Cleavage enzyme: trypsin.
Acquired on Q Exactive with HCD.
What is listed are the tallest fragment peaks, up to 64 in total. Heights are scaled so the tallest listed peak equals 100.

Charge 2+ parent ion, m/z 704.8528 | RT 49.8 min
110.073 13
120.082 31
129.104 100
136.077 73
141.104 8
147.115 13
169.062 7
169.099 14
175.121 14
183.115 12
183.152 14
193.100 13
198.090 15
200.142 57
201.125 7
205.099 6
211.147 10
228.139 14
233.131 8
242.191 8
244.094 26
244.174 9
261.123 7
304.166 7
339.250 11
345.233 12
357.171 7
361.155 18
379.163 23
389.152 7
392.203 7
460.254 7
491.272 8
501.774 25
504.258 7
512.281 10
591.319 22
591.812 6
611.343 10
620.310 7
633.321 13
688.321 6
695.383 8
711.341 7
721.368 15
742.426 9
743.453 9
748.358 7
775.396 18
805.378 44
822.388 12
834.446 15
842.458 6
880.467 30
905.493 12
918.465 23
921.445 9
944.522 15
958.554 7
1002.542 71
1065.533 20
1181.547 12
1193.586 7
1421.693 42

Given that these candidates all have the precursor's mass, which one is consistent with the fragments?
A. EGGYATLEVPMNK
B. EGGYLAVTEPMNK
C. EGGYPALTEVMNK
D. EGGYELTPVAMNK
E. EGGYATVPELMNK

The answer is C.

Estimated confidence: 0.99
What each peak is: {"y1-H2O+": 129.104, "immonium Y": 136.077, "y1+": 147.115, "b2-H2O+": 169.062, "b3+": 244.094, "b4-H2O+": 389.152, "y3+": 392.203, "y4+": 491.272, "y9++": 501.774, "int PALTE": 512.281, "int PALTEV": 611.343, "y5+": 620.310, "b7+": 688.321, "y6+": 721.368, "y7+": 834.446, "y8+": 905.493, "y9+": 1002.542}